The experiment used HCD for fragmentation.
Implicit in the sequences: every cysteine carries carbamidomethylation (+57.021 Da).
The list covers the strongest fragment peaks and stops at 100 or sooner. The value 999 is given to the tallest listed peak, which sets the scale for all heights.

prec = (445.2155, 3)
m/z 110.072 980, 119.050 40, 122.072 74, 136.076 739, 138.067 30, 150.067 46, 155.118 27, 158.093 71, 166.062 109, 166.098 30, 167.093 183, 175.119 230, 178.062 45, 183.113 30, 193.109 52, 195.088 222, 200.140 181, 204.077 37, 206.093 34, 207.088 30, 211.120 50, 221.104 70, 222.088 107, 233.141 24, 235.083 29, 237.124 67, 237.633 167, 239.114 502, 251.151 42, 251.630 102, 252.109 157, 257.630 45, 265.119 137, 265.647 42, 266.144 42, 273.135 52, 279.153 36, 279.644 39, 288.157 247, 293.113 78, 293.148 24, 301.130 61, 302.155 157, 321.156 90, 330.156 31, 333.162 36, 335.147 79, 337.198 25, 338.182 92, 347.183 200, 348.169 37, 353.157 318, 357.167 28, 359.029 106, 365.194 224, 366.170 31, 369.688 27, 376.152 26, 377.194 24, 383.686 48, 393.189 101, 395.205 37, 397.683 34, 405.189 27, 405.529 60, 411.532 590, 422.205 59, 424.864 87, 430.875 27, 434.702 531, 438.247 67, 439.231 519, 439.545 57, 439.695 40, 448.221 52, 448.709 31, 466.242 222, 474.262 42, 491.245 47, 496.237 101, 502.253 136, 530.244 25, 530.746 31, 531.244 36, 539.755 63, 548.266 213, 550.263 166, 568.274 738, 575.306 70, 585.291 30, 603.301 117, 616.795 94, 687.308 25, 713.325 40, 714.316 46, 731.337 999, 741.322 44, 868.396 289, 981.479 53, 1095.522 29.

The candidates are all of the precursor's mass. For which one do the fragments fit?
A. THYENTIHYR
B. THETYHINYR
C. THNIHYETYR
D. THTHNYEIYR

Best fit: C

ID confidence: very strong, 99%
Peak annotations: 175.119 = y1; 338.182 = y2; 439.231 = y3; 568.274 = y4; 731.337 = y5; 366.170 = y5(2+); 868.396 = y6; 434.702 = y6(2+); 981.479 = y7; 491.245 = y7(2+); 1095.522 = y8; 548.266 = y8(2+); 616.795 = y9(2+); 411.532 = y9(3+); 239.114 = b2; 353.157 = b3; 466.242 = b4; 603.301 = b5; 302.155 = b5(2+); 383.686 = b6(2+); 158.093 = y1-NH3; 321.156 = y2-NH3; 422.205 = y3-NH3; 550.263 = y4-H2O; 713.325 = y5-H2O; 714.316 = y5-NH3; 357.167 = y5-H2O(2+); 539.755 = y8-NH3(2+); 221.104 = b2-H2O; 335.147 = b3-H2O; 585.291 = b5-H2O; 293.148 = b5-H2O(2+); 439.695 = b7-NH3(2+); 211.120 = a2; 438.247 = a4; 575.306 = a5; 237.124 = int. TY-CO; 251.151 = int. IH; 252.109 = int. HN; 265.119 = int. TY; 273.135 = int. HY-CO; 293.113 = int. YE; 301.130 = int. HY; 365.194 = int. HNI; 502.253 = int. HNIH; 110.072 = immonium H; 136.076 = immonium Y